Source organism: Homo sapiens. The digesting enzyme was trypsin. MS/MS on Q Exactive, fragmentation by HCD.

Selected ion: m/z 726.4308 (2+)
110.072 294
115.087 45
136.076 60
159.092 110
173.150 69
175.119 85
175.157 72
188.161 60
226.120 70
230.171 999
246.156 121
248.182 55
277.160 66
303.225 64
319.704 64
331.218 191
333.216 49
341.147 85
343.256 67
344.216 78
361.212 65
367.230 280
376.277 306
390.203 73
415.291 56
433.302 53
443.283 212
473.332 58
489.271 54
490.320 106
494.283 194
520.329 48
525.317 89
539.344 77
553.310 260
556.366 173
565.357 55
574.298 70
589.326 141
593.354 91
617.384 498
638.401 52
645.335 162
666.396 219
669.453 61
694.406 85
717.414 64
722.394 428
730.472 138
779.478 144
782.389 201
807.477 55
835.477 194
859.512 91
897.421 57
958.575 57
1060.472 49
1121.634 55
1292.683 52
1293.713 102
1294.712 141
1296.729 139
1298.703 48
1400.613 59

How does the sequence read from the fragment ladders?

Precursor neutral mass is 1450.847 Da (m/z 726.4308, charge state 2+).

We read the y series from the C-terminus, starting from water plus a proton (19.018):
y1 376.277: +357.259 = K(+229.16)
y2 433.302: +57.025 = G
y3 520.329: +87.027 = S
y4 617.384: +97.055 = P
y5 730.472: +113.088 = L/I
y6 859.512: +129.040 = E
y7 958.575: +99.063 = V
y8 1121.634: +163.059 = Y
Gap between the last y ion and the whole peptide (MH+): 330.22 = T with the terminal +229.16

b ions in order from the N-terminus, measured from a proton (1.007):
b1 331.218: +330.211 = T with the terminal +229.16
b2 494.283: +163.065 = Y
b3 593.354: +99.071 = V
b4 722.394: +129.040 = E
b5 835.477: +113.083 = L/I

The spectrum matches [TMT6plex]-TYVELPSGK[TMT6plex], whose calculated mass is 1450.844 Da. The ladders do not distinguish L from I.

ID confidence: 0.99
Marked peaks: Y immonium = 136.08; intact tag = 230.17; a1 = 303.23; b1 = 331.22; y1 = 376.28; y2-H2O = 415.29; y2 = 433.30; b2 = 494.28; y3 = 520.33; a3 = 565.36; b3 = 593.35; y4 = 617.38; p-H2O++ = 717.41; b4 = 722.39; y5 = 730.47; b5 = 835.48; y6 = 859.51; y7 = 958.58; y8 = 1121.63